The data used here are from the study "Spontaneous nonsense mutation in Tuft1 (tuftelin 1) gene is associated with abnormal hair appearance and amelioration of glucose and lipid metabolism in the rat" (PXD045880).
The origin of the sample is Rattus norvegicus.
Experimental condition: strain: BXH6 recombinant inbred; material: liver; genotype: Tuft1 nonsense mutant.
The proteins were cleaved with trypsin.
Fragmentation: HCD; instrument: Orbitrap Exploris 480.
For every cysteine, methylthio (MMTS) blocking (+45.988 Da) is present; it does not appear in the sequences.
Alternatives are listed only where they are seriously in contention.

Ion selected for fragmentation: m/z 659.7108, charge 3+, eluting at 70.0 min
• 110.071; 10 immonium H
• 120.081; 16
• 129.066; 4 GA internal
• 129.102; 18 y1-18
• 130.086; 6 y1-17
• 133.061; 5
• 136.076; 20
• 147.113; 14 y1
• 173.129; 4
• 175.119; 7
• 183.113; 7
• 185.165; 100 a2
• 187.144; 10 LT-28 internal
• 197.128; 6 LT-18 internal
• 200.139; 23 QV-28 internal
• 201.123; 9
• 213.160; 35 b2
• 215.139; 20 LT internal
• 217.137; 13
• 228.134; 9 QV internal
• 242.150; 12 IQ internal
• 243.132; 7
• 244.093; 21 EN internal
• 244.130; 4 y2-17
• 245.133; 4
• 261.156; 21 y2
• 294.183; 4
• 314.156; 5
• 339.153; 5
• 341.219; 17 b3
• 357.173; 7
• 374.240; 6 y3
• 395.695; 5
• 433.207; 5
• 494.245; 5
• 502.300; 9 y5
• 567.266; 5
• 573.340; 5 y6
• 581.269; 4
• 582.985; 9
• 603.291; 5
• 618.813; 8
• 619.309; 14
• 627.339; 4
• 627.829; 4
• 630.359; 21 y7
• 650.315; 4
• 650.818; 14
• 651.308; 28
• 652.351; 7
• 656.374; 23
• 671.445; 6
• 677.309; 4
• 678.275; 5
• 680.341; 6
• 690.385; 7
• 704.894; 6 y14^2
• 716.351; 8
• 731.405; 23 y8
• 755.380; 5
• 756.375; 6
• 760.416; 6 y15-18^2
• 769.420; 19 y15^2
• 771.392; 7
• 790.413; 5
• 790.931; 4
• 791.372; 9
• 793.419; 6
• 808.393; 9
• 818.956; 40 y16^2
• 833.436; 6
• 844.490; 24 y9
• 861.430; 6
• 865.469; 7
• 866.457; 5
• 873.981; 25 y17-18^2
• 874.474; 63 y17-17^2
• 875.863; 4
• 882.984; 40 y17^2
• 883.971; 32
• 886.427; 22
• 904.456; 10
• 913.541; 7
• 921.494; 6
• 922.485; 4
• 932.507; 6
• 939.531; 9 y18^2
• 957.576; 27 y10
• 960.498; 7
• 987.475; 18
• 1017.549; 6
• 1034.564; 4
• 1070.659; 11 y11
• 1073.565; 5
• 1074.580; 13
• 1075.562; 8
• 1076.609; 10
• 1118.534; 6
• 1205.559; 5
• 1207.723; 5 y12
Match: VIQVENSHIILTGAGALNK 0.99
Formula: C87H149N25O27
Monoisotopic mass: 1976.1055 Da
Precursor error: +2.6 ppm
Share of listed intensity explained: 55%
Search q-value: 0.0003
Measured neutral mass: 1976.111 Da